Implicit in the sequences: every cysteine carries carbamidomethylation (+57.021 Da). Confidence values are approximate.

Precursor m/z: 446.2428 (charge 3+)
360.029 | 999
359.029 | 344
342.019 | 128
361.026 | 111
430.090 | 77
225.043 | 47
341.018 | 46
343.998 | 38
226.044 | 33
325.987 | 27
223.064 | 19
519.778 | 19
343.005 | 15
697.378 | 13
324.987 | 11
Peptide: NAIGGGGIGHQK(lac)R
Certainty: 0.35
Fragment assignments: y(10)(2+) at 519.778 | y(5) at 697.378

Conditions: The sample is from Homo sapiens. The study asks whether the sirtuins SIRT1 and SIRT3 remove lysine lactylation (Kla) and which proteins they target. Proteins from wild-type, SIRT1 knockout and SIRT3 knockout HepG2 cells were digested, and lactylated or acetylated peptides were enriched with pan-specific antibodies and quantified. HepG2 cell lysates were digested in solution with trypsin. Peptides were enriched with pan anti-Kla or pan anti-Kac antibody beads in NETN buffer, eluted with 0.1% TFA, and analysed label-free on a Q Exactive HF. Recorded for this sample: strain: HepG2; material: cells; health: hepatoblastoma; genotype: SIRT1 knockout; extract: lysine lactylation peptide enrichment (pan anti-Kla). The protease used was trypsin. MS2 spectra: HCD, acquired on Q Exactive HF.